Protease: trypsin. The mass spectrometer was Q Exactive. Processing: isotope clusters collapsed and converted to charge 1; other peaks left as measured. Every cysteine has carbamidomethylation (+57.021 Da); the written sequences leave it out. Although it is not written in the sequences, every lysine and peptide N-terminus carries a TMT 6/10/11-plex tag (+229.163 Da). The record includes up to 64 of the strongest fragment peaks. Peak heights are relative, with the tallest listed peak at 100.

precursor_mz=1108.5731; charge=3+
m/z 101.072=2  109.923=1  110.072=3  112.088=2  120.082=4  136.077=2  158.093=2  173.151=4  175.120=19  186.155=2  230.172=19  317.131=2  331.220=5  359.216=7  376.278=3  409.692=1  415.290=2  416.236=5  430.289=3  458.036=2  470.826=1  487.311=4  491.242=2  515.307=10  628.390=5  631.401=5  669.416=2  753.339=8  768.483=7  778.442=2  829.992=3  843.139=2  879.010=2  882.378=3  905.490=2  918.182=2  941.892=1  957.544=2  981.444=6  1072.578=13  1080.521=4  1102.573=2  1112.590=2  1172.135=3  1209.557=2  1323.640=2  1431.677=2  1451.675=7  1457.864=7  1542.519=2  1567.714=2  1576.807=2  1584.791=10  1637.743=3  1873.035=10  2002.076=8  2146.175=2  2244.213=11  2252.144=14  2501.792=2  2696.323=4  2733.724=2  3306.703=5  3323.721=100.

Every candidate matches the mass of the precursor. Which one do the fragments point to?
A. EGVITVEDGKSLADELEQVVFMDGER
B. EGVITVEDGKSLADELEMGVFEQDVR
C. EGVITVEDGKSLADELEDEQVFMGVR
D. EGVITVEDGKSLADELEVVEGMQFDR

D. Match counts for b and y ions: 16 for A, 16 for B, 16 for C and 20 for D.

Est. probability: 99%
Assigned peaks:
175.120  y1
753.339  y6
882.378  y7
981.444  y8
1080.521  y9
1209.557  y10
1451.675  y12
1637.743  y14
2252.144  y18
2696.323  y22
359.216  b1
416.236  b2
515.307  b3
628.390  b4
957.544  b7
1072.578  b8
1873.035  b14
2002.076  b15
2244.213  b17
1172.135  b18^2
158.093  y1-17
778.442  b11-18^2
331.220  a1
487.311  a3
1102.573  parent-18^3
3323.721  parent
317.131  int(GMQ)
415.290  int(GK)
101.072  imm Q
112.088  imm R-17
120.082  imm F
230.172  tag ion